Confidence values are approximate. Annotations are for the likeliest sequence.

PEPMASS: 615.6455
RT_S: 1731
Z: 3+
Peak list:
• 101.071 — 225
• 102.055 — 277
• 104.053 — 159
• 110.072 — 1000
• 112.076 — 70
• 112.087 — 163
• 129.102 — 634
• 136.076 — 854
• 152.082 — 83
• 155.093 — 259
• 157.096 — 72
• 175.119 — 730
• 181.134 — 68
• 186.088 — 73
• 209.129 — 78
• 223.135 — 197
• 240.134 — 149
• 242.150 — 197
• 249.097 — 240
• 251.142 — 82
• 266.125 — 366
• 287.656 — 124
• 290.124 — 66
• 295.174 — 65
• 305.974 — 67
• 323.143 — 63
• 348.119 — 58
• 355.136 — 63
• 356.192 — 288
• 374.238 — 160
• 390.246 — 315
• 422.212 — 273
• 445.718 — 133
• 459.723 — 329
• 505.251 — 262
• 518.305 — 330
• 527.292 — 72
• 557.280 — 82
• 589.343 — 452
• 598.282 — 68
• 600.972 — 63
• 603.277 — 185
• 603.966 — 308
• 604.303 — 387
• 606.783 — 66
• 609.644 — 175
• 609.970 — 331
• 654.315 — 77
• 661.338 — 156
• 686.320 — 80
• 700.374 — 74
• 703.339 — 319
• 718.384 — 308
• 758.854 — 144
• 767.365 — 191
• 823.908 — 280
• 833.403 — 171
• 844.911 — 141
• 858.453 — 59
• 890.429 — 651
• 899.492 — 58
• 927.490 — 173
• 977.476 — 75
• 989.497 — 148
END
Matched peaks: {"175.119": "y1 +R", "223.135": "y3++ +NR", "287.656": "y4++ +E", "459.723": "y7++ +NTE", "603.277": "y10++ +GTE", "767.365": "y13++ +QSI", "823.908": "y14++ +L", "527.292": "b4", "927.490": "b8", "557.280": "y4-NH3", "686.320": "y5-NH3", "758.854": "y13-NH3++", "295.174": "b2-NH3", "899.492": "a8", "609.644": "prec-H2O+++", "609.970": "prec-NH3+++", "101.071": "imm Q", "102.055": "imm E", "112.087": "imm R-NH3"}
Call: (+42.01)-RLQSIGTENTEENRR
Assignment confidence: moderate
Precursor neutral mass: 1843.915 Da

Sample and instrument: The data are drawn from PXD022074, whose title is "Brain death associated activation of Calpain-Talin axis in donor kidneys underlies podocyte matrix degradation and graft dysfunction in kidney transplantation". The biological material was derived from Homo sapiens. The sample: run type: fraction series; material: kidney cortex biopsy, pooled; fraction: gel slice 15. Digestion was done with trypsin. Spectra were acquired on Q Exactive HF.